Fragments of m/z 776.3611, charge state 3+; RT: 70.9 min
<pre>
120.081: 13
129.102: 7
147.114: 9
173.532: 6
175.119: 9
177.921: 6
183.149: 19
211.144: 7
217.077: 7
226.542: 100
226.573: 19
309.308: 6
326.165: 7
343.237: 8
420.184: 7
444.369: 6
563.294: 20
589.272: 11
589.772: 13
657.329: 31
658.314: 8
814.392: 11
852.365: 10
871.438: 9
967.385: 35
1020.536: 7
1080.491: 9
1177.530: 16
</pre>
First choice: LTFKLDEDGMPIDC(+57.02)EPYQR 90%
PTMs: carbamidomethylation on C14 | Theoretical neutral mass: 2326.0610 Da | Error: +0.2 ppm | Matched intensity: 33% | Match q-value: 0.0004 | Neutral mass: 2326.061 Da
Interpreted peaks:
<pre>
120.081: 13 immonium F
129.102: 7 n/a
147.114: 9 n/a
173.532: 6 n/a
175.119: 9 y1
177.921: 6 n/a
183.149: 19 n/a
211.144: 7 n/a
217.077: 7 n/a
226.542: 100 n/a
226.573: 19 n/a
309.308: 6 n/a
326.165: 7 n/a
343.237: 8 n/a
420.184: 7 n/a
444.369: 6 n/a
563.294: 20 y4
589.272: 11 y9++
589.772: 13 y9++ isotope
657.329: 31 n/a
658.314: 8 n/a
814.392: 11 n/a
852.365: 10 y6
871.438: 9 n/a
967.385: 35 y7
1020.536: 7 n/a
1080.491: 9 y8
1177.530: 16 y9
</pre>

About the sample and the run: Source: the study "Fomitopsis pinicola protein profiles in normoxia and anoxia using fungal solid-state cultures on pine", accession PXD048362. Sampled organism(s): Fomitopsis pinicola. The enzyme used for digestion was trypsin. The measurements were made on Orbitrap Exploris 480.